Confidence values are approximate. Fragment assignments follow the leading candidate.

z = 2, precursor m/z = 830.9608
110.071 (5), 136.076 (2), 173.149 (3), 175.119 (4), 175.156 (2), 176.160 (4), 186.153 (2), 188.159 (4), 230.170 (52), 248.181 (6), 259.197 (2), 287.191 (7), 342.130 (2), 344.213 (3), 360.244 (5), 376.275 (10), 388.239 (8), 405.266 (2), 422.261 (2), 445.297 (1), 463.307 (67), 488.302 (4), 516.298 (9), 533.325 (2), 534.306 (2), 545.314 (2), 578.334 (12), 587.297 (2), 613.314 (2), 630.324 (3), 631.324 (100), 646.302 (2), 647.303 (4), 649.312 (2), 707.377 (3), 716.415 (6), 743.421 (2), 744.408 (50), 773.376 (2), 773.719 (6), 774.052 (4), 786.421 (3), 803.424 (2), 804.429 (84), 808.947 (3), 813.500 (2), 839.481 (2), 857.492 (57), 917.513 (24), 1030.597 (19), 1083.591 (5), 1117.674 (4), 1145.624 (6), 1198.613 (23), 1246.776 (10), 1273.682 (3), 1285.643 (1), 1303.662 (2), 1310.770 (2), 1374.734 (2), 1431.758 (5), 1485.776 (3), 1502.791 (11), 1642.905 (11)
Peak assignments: y1 +K[TMT6plex] = 376.275, y2 +S = 463.307, y3 +D = 578.334, y4 +E = 707.377, y5 +P = 804.429, y6 +L = 917.513, y7 +I = 1030.597, y8 +D = 1145.624, y9 +Q = 1273.682, y10 +T = 1374.734, b1 +[TMT6plex]-G = 287.191, b2 +T = 388.239, b3 +Q = 516.298, b4 +D = 631.324, b5 +I = 744.408, b6 +L = 857.492, b8 +PE = 1083.591, b9 +D = 1198.613, b10 +S = 1285.643, y2-H2O = 445.297, y5-H2O = 786.421, b4-H2O = 613.314, b6-H2O = 839.481, a1 = 259.197, a2 = 360.244, a3 = 488.302, a5 = 716.415, int. PED = 342.130, cleaved tag = 230.170
Sequences that fit:
* [TMT6plex]-GTQDILPEDSK[TMT6plex] (99%)
Mods: a TMT 6/10/11-plex tag on the N-terminus and a TMT 6/10/11-plex tag on K11; Residues the ladder does not order: none

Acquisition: The analysed material came from Staphylococcus aureus. Conditions of this sample: tmt mix: ticagrelor doses and temperatures (2D thermal proteome profiling). enzyme=trypsin. MS used: Q Exactive.